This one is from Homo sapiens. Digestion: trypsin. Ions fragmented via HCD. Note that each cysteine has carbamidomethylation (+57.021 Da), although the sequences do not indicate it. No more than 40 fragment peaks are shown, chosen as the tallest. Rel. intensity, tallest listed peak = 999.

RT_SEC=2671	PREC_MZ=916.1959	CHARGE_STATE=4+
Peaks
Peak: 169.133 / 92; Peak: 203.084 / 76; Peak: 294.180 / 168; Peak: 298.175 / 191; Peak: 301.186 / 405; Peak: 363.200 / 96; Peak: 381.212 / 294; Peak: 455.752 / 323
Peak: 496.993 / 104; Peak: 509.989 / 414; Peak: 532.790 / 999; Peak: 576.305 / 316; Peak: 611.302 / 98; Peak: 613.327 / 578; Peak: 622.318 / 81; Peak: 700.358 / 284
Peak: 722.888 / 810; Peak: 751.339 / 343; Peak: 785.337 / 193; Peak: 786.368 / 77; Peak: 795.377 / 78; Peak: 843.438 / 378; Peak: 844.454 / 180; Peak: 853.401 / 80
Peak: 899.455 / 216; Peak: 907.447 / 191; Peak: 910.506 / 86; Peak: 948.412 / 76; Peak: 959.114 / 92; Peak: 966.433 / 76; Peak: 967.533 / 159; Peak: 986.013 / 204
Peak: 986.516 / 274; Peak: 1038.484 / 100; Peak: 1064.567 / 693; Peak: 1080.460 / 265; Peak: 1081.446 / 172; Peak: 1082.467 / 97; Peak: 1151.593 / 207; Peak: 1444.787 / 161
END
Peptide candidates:
  AMVADN(deam)SLYDPESPVTPSTPGSPPVSPGPLSPGGTPGK | 60%
  AMVADNSLYDPESPVTPSTPGSPPVSPGPLSPGGTPGK via the M+1 peak | 30%
The extra dalton could be deamidation or an isotope peak.
Measured neutral mass: 3660.754 Da
Ion assignments (first sequence):
ion	m/z
b2	203.084
int(PPV)	294.180
int(PVT)	298.175
y3	301.186
int(SPPV)	381.212
y10^2	455.752
y12^2	532.790
y13^2	576.305
int(PESPVT)	611.302
y7	613.327
y8	700.358
y16^2	722.888
b8-H2O	785.337
y19^2	843.438
y10	910.506
b9-H2O	948.412
b9	966.433
y11	967.533
y22^2	986.013
y22^2 13C	986.516
y12	1064.567
b10	1081.446
y13	1151.593
y16	1444.787